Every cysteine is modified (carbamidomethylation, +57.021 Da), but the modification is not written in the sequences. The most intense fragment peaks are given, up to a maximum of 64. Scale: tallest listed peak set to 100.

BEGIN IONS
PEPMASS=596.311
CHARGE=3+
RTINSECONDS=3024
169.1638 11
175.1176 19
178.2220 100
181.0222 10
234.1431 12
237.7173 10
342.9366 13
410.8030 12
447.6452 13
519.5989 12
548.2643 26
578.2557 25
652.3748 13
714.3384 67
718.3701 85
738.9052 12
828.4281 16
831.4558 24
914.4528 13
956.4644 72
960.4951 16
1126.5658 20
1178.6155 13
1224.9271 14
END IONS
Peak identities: y(2) 234.1431 | y(5) 548.2643 | b(6) 714.3384 | y(7) 718.3701 | y(8) 831.4558 | b(8) 956.4644 | y(9) 960.4951 | b(10) 1126.5658
Candidate sequences:
- DIREEAIQ[Deamidated]LGLNEASK (confidence 90%)
Modified residues: deamidation on Q8; Elemental formula: C75H127N21O29; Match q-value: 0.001

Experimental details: Proteins were proteolysed with trypsin. The peptide ions were fragmented by HCD; the mass spectrometer was Orbitrap Fusion Lumos.